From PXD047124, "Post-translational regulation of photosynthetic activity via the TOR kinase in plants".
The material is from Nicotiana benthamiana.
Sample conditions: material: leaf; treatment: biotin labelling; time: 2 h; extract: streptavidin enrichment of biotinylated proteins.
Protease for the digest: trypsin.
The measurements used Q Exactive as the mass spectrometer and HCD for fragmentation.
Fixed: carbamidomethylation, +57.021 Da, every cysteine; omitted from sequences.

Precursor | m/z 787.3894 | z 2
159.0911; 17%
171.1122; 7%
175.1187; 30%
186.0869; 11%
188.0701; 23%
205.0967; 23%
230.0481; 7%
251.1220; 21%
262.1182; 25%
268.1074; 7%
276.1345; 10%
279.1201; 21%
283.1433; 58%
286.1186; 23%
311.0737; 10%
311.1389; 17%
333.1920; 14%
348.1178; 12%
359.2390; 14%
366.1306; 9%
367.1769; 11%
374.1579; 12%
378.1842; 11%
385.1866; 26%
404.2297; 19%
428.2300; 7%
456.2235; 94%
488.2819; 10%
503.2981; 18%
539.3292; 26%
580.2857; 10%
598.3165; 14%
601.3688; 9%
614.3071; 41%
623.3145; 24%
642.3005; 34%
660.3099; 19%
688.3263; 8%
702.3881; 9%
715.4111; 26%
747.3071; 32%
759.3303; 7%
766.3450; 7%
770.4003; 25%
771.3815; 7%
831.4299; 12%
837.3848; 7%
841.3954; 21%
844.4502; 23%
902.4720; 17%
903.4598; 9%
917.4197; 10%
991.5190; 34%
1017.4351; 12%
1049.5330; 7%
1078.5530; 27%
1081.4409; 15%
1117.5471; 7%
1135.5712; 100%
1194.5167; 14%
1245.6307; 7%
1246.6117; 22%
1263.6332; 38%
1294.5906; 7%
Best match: YFQGSFENLEAIR 99%
Chemical formula: C72H104N18O22; Calculated monoisotopic mass: 1572.7573 Da; Error: +4.4 ppm; Explained intensity: 35%
Labelled peaks:
159.0911; 17% unknown
171.1122; 7% unknown
175.1187; 30% y1
186.0869; 11% unknown
188.0701; 23% unknown
205.0967; 23% unknown
230.0481; 7% unknown
251.1220; 21% unknown
262.1182; 25% unknown
268.1074; 7% unknown
276.1345; 10% unknown
279.1201; 21% unknown
283.1433; 58% a2
286.1186; 23% unknown
311.0737; 10% unknown
311.1389; 17% b2
333.1920; 14% unknown
348.1178; 12% unknown
359.2390; 14% y3
366.1306; 9% unknown
367.1769; 11% unknown
374.1579; 12% unknown
378.1842; 11% unknown
385.1866; 26% unknown
404.2297; 19% unknown
428.2300; 7% unknown
456.2235; 94% unknown
488.2819; 10% y4
503.2981; 18% unknown
539.3292; 26% unknown
580.2857; 10% unknown
598.3165; 14% unknown
601.3688; 9% y5
614.3071; 41% unknown
623.3145; 24% y11-18^2
642.3005; 34% unknown
660.3099; 19% unknown
688.3263; 8% unknown
702.3881; 9% unknown
715.4111; 26% y6
747.3071; 32% unknown
759.3303; 7% unknown
766.3450; 7% unknown
770.4003; 25% unknown
771.3815; 7% unknown
831.4299; 12% unknown
837.3848; 7% unknown
841.3954; 21% unknown
844.4502; 23% y7
902.4720; 17% unknown
903.4598; 9% unknown
917.4197; 10% unknown
991.5190; 34% y8
1017.4351; 12% unknown
1049.5330; 7% unknown
1078.5530; 27% y9
1081.4409; 15% unknown
1117.5471; 7% unknown
1135.5712; 100% y10
1194.5167; 14% unknown
1245.6307; 7% y11-18
1246.6117; 22% y11-17
1263.6332; 38% y11
1294.5906; 7% unknown